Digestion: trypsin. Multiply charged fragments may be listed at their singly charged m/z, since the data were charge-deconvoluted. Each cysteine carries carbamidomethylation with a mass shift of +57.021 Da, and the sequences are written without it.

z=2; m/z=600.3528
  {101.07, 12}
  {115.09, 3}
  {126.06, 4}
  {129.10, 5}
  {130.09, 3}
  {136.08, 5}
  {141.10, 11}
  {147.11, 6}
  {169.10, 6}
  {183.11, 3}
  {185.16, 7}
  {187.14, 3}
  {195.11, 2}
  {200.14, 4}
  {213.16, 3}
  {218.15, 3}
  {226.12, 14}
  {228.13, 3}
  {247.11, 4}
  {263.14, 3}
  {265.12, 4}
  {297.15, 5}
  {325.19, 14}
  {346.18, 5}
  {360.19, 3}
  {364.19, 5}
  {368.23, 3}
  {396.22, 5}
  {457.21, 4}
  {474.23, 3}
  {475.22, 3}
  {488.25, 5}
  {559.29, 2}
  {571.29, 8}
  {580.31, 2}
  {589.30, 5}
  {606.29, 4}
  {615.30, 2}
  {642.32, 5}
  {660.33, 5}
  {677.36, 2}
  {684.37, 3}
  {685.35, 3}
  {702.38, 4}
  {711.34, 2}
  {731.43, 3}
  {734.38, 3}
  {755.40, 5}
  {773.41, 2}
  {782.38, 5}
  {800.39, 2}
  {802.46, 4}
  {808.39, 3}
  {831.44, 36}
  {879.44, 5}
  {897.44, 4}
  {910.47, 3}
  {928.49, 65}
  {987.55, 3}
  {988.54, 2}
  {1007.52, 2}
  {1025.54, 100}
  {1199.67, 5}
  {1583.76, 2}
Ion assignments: 147.11 (y1), 731.43 (y7), 802.46 (y8), 987.55 (y10), 213.16 (b2), 129.10 (y1-18), 130.09 (y1-17), 185.16 (a2)
Top candidate: LVNAAGESVLVK
Match confidence: 0.90
PTMs: none; Molecular formula: C53H94N14O17; Theoretical neutral mass: 1198.6921 Da; Precursor error: -0.9 ppm; Intensity explained: 7%; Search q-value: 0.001; Neutral mass: 1198.691 Da